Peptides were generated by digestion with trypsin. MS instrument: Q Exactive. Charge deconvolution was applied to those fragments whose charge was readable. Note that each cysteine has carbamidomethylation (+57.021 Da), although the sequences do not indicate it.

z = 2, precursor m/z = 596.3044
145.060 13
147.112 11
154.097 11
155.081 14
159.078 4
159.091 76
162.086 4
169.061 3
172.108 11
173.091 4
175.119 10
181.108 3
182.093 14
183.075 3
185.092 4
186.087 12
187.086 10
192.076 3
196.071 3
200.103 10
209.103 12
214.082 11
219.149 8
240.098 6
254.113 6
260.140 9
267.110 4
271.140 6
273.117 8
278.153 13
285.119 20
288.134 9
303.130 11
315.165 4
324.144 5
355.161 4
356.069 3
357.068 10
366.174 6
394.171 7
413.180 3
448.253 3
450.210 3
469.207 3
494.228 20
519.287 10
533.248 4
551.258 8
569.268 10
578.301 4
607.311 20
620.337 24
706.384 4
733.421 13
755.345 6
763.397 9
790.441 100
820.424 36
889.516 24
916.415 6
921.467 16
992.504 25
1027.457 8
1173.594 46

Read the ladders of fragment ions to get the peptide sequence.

Precursor m/z = 596.3044, charge = 2+, neutral mass = 1190.594 Da.

Reading the y ions from the C-terminus, with water plus a proton (19.018) as the start:
y1 147.112: +128.094 = K
y2 278.153: +131.041 = M
y4 494.228: +216.075 = a gap, perhaps D + T, or E + S
y5 607.311: +113.083 = L/I
y6 706.384: +99.073 = V
y7 763.397: +57.013 = G
y8 820.424: +57.027 = G
y9 921.467: +101.043 = T
y10 992.504: +71.037 = A
What is left from the last y ion to MH+: 199.10 = a gap, perhaps A + Q

b series read N-terminus first; origin at a proton (1.007):
b2 200.103: +199.096 = a gap, perhaps A + Q
b3 271.140: +71.037 = A

What the steps support is (199.096 Da)ATGGVL(216.075 Da)MK; they leave the rest open. Mass does not tell L from I, so L stands for either.

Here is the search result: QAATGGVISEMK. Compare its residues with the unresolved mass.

199.096: QA, 199.096 by calculation
216.075: SE, 216.075 by calculation
Peptide mass: 1190.597 Da (calculated).

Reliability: 0.99
Fragment annotation:
y1 +K: 147.112
y2 +M: 278.153
y4 +SE: 494.228
y5 +I: 607.311
y6 +V: 706.384
y7 +G: 763.397
y8 +G: 820.424
y9 +T: 921.467
y10 +A: 992.504
b2 +QA: 200.103
b3 +A: 271.140
y2-H2O: 260.140
b2-H2O: 182.093
b2-NH3: 183.075
b3-NH3: 254.113
b4-NH3: 355.161
b6-NH3: 469.207
a2: 172.108
int TGGV: 315.165